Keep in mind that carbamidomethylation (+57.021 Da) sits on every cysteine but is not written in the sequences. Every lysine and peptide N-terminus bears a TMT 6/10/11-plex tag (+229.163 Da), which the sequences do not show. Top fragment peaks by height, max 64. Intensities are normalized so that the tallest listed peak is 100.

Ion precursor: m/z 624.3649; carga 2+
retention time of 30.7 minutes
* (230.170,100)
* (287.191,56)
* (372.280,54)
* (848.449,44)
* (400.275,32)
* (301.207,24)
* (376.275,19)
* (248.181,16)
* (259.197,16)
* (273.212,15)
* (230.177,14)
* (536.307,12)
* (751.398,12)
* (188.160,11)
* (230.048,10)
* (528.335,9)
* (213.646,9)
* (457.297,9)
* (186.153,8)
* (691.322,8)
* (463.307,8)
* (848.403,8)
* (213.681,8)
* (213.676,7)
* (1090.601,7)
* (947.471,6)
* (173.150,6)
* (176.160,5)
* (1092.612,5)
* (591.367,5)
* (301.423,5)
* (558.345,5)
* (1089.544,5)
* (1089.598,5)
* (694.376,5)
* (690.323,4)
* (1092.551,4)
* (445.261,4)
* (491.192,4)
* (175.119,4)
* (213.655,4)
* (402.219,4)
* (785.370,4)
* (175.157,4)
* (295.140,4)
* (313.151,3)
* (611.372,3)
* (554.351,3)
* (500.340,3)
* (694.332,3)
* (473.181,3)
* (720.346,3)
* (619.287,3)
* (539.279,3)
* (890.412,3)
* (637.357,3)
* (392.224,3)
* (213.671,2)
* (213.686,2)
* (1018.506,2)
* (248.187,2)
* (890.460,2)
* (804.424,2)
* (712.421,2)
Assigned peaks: 376.275 y1, 536.307 y2, 637.357 y3, 694.376 y4, 751.398 y5, 848.449 y6, 287.191 b1, 400.275 b2, 554.351 b4, 611.372 b5, 712.421 b6, 259.197 a1, 372.280 a2, 313.151 int. PGGT, 473.181 int. PGGTC, 230.170 whole tag
Match: GLPGGTCK
Certainty: 99%
Molecular formula: C48[13C]8H96N12[15N]2O15S
Monoisotopic mass: 1246.7109 Da
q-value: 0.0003
From protein: MICOS complex subunit Mic25 (Chchd6, Q91VN4)
Protein positions: 92-99
Order not shown by the fragments: none

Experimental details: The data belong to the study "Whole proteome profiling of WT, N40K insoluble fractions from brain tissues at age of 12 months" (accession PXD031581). The specimen is from Mus musculus. The sample: run type: fraction series; material: hippocampus; time: 12 months of age; extract: RIPA-insoluble fraction (8 M urea, 2% SDS); tmt mix: wild type and N40K transgenic; fraction: 15. The protease used was trypsin. Acquisition: HCD on Q Exactive HF.